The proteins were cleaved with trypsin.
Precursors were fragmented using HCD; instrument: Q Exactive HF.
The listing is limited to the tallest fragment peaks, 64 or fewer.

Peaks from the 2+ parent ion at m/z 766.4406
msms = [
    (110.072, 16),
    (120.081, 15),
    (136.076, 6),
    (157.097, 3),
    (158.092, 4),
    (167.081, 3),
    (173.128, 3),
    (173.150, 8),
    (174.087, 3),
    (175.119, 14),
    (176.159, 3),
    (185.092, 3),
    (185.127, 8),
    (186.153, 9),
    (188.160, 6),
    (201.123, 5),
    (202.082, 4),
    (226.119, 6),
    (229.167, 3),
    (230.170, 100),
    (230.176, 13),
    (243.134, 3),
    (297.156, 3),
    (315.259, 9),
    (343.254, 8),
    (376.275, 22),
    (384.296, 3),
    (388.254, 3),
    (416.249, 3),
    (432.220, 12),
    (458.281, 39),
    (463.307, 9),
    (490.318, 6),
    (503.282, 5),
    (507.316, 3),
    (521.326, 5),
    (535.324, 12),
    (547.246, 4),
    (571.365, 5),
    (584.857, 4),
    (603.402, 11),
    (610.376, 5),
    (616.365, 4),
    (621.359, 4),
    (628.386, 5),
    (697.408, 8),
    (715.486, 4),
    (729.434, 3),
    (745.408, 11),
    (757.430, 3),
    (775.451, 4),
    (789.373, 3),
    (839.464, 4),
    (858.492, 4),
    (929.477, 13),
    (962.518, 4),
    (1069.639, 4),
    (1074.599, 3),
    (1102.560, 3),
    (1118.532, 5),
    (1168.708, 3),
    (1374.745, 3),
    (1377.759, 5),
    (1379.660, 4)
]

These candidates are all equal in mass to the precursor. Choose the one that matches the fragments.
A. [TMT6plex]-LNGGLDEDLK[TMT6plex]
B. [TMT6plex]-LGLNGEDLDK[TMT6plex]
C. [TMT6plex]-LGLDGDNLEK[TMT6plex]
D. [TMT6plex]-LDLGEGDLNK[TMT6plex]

D fits best.

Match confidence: almost certain
Ion assignments: tag ion = 230.170, b2 = 458.281, y1 = 376.275, b7 = 929.477, y3 = 603.402, a1 = 315.259, b1 = 343.254, y2 = 490.318, b3 = 571.365, b4 = 628.386, b4-H2O = 610.376, y5 = 775.451, a5 = 729.434, b5 = 757.430, y8 = 1074.599